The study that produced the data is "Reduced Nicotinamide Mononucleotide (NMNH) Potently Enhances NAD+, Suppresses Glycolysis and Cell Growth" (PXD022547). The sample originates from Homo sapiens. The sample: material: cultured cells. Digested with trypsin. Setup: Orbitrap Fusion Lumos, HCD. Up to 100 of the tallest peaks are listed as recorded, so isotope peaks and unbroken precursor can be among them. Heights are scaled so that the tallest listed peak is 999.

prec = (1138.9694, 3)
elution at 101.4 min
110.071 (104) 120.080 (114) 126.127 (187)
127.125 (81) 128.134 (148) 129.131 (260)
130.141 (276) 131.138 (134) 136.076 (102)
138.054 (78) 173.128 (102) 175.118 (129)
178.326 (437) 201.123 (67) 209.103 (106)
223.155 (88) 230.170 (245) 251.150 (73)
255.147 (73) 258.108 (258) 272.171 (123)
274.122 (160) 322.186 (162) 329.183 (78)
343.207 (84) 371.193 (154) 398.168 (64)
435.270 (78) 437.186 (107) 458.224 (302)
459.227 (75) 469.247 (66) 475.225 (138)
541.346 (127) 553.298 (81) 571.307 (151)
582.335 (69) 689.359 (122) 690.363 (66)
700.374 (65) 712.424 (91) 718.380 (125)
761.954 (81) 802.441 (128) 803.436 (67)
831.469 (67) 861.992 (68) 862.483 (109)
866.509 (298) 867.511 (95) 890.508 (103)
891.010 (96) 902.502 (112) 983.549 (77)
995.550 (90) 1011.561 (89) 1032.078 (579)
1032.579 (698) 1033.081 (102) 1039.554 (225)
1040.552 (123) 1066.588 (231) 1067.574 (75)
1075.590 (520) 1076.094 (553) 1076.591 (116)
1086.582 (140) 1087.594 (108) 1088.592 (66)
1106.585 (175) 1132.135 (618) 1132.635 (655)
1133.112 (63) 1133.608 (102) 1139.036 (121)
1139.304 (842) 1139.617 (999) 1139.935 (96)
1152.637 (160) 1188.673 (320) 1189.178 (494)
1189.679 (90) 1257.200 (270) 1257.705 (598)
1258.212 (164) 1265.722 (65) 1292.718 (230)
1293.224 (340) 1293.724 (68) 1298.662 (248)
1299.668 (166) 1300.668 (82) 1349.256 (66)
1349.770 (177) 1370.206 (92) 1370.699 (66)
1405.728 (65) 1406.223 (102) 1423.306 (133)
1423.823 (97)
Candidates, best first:
  SLQELFLAHILSPWGAEVK[TMT6plex]AEPVEVVAPR	99%
Molecular formula: C156[13C]4H253N38[15N]O43
Calculated monoisotopic mass: 3413.8914 Da
Matched intensity: 68%
Bonds covered: 23 of 28
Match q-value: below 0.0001
From protein: Poly [ADP-ribose] polymerase 1 (PARP1, P09874)
Position in protein: 468-496
Protein's organism: Homo sapiens
Neutral mass: 3413.886 Da
Peak annotations: 110.071 immonium H | 120.080 immonium F | 126.127 tag reporter | 127.125 tag reporter | 128.134 tag reporter | 129.131 tag reporter | 130.141 tag reporter | 131.138 tag reporter | 173.128 a2 | 175.118 y1 | 201.123 b2 | 209.103 AH internal | 223.155 HI-CO internal | 230.170 intact tag | 251.150 HI internal | 255.147 y2-NH3 | 258.108 QE internal | 272.171 y2 | 322.186 LAH internal | 329.183 b3 | 343.207 y3 | 371.193 LQE internal | 435.270 LAHI internal | 458.224 b4 | 459.227 b4 isotope | 541.346 y5 | 553.298 b5-H2O | 571.307 b5 | 712.424 y11++ | 718.380 b6 | 761.954 y12++ | 831.469 b7 | 861.992 y14++ | 866.509 y8 | 867.511 y8 isotope | 890.508 y15++ | 891.010 y15++ isotope | 902.502 b8 | 983.549 y16++ | 995.550 y9 | 1011.561 a9 | 1032.078 y17++ | 1032.579 y17++ isotope | 1033.081 y17++ 2nd isotope | 1039.554 b9 | 1040.552 b9 isotope | 1066.588 y10 | 1075.590 y18++ | 1076.094 y18++ isotope | 1076.591 y18++ 2nd isotope | 1132.135 y19++ | 1132.635 y19++ isotope | 1152.637 b10 | 1188.673 y20++ | 1189.178 y20++ isotope | 1189.679 y20++ 2nd isotope | 1257.200 y21++ | 1257.705 y21++ isotope | 1258.212 y21++ 2nd isotope | 1265.722 b11 | 1292.718 y22++ | 1293.224 y22++ isotope | 1293.724 y22++ 2nd isotope | 1349.256 y23++